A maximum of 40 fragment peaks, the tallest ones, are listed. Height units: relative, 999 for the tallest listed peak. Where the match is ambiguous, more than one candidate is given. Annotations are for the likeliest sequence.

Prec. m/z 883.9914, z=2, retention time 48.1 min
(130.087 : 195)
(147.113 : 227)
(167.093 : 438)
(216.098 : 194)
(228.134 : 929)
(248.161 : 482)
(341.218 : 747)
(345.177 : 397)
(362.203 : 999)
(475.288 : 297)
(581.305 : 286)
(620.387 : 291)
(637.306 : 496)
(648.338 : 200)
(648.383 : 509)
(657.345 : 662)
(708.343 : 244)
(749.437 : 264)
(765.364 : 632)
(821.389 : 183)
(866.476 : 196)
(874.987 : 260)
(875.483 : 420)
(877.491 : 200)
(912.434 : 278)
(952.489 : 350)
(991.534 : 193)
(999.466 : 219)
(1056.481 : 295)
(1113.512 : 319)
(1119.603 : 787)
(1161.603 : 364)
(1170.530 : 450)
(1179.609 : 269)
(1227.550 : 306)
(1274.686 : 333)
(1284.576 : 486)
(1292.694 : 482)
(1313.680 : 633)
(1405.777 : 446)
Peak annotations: 130.087: y1-NH3; 147.113: y1; 216.098: internal NT; 228.134: b2; 248.161: y2; 341.218: b3; 345.177: y3-NH3; 362.203: y3; 475.288: y4; 581.305: b10-H2O++; 620.387: a5; 648.338: y11-H2O++; 648.383: b5; 657.345: y11++; 749.437: b6; 874.987: parent-H2O++; 875.483: parent-NH3++; 877.491: b7; 991.534: b8; 1119.603: y10; 1161.603: b10-H2O; 1179.609: b10; 1274.686: b11-H2O; 1292.694: b11; 1313.680: y11; 1405.777: b12
Top candidate: VQLLH[Carbamidomethyl]TQNTSLINTK, 90%
Mods: carbamidomethylation on H5
Theoretical neutral mass: 1765.9686 Da
Explained intensity: 69%
Backbone bonds with an ion: 12 of 14
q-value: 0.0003
Order not fixed by the main ion series: V1-Q2, T9-S10

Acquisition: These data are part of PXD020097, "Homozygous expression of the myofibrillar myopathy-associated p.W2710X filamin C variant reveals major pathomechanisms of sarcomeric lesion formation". Sample species: Mus musculus. The proteins were cleaved with trypsin. The measurements were made on Q Exactive.